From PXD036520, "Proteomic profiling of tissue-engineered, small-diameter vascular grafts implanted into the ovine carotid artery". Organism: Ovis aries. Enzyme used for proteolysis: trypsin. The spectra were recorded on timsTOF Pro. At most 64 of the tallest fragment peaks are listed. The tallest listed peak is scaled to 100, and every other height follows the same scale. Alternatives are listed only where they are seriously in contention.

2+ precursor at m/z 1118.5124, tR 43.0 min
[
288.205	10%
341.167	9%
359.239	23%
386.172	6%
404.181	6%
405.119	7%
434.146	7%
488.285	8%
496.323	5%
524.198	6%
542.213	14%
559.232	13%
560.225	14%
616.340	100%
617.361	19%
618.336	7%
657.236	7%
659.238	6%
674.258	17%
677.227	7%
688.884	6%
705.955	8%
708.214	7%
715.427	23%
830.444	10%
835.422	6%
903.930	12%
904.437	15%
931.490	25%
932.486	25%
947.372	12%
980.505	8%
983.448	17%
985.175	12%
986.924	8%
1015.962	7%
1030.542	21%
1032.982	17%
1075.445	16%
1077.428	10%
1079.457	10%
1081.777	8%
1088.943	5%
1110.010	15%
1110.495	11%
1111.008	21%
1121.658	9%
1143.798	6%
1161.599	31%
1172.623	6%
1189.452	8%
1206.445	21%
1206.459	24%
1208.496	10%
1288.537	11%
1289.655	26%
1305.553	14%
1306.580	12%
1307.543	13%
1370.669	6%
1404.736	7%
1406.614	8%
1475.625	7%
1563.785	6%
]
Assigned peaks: 288.21 -> y2, 359.24 -> y3, 488.29 -> y4, 616.34 -> y5, 830.44 -> y7, 931.49 -> y8, 1030.54 -> y9, 1161.60 -> y10, 1289.66 -> y11, 983.45 -> y16++, 1032.98 -> y17++, 559.23 -> b5, 674.26 -> b6, 947.37 -> b8, 1075.45 -> b9, 1206.46 -> b10, 1305.55 -> b11, 1406.61 -> b12, 542.21 -> b5-NH3, 657.24 -> b6-NH3, 1189.45 -> b10-NH3, 1288.54 -> b11-NH3, 1110.01 -> precursor-NH3++, 932.49 -> y8 isotope
Rank 1: GNVC(cam)QDC(cam)IQMVTDVQEALR
Estimated probability: 99%
Mods: carbamidomethylation on C4 and carbamidomethylation on C7; Mass error: +0.9 ppm; Backbone bonds with an ion: 13 of 18; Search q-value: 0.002; Neutral mass: 2235.010 Da; Specificity: one end was not made by the enzyme